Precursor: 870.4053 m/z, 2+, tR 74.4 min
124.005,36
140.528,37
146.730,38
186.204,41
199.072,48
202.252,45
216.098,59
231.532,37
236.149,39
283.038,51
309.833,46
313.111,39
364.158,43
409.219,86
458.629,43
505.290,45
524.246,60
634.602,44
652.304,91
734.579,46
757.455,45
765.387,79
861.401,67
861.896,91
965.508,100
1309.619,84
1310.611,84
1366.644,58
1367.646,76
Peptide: QSSAGPSC(+57.02)SLLQDAYR
Est. probability: 99%
Modifications: carbamidomethylation on C8 | Chemical formula: C71H114N22O27S | Explained intensity: 59% | Bond coverage: 8 of 15 | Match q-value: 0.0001 | Protein match: Beta-hexosaminidase (HEXB, A0A671W3X0) | Residues: 77-92 | Organism: Sparus aurata | Residues the ladder does not order: Q1-S2, S3-A4, P6-C8, S9-L10, A14-R16
Assignments: 199.07 [b2-NH3] | 216.10 [b2] | 409.22 [y3] | 524.25 [y4] | 652.30 [y5] | 765.39 [y6] | 861.40 [parent-H2O++] | 861.90 [parent-NH3++] | 965.51 [y8] | 1309.62 [y11] | 1310.61 [y11 isotope] | 1366.64 [y12] | 1367.65 [y12 isotope]

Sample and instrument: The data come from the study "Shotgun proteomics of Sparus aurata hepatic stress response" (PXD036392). The sample was taken from Sparus aurata. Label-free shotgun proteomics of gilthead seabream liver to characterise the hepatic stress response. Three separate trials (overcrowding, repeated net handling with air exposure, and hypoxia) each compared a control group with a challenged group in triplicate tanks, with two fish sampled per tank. Recorded for this sample: material: liver; trial: overcrowding; time: 54 days. The proteins had been digested by trypsin. Data acquired on Q Exactive.